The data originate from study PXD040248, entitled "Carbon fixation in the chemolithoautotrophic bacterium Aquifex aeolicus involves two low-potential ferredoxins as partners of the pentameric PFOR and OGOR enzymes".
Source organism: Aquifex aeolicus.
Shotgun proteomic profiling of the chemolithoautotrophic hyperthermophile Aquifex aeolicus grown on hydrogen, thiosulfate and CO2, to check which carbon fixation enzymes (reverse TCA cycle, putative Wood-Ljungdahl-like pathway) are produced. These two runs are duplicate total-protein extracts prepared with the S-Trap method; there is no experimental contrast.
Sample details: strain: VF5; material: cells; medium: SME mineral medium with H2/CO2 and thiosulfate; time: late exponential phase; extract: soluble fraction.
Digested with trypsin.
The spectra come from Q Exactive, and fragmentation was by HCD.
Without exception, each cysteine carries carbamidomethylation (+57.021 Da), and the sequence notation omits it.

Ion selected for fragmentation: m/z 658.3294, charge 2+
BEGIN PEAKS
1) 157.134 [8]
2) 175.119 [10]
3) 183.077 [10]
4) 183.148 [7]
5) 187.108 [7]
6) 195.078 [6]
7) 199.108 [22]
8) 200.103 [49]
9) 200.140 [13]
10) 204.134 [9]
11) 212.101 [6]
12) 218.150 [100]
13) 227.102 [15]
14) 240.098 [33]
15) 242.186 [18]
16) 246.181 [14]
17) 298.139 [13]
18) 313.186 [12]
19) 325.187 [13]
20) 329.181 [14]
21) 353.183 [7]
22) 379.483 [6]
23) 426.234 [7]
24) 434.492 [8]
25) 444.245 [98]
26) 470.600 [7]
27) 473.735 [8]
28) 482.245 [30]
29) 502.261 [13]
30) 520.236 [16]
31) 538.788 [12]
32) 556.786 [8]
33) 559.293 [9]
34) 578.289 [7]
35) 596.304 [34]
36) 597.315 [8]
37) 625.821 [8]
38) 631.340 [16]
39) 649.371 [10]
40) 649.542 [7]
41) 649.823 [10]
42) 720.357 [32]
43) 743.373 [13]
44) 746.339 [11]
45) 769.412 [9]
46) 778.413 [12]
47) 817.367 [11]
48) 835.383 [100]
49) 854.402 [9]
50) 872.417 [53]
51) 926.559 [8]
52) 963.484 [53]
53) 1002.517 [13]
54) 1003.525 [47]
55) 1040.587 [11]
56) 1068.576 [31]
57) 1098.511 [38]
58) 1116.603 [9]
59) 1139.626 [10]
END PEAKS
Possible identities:
  (pyro)-QQIKDFEPEAK (near certain, 99%)
PTMs: cyclisation to pyroglutamate on the N-terminus
Precursor error: -1.0 ppm
Matched intensity: 65%
Taxon: Aquifex aeolicus
Precursor neutral mass: 1314.644 Da
Residues whose order the peaks leave open: Q1-Q2, P8-E9, A10-K11
Identified fragments:
EP-CO internal: 199.108
y2-H2O: 200.140
a2: 212.101
y2: 218.150
EP internal: 227.102
b2: 240.098
IK internal: 242.186
PEA internal: 298.139
a3: 325.187
y3-H2O: 329.181
b3: 353.183
y4-H2O: 426.234
y4: 444.245
y8-NH3^2: 473.735
y8^2: 482.245
y9^2: 538.788
b5-H2O: 578.289
b5: 596.304
precursor-NH3^2: 649.823
y6: 720.357
b6: 743.373
y7-H2O: 817.367
y7: 835.383
b7-H2O: 854.402
b7: 872.417
y8: 963.484
b9: 1098.511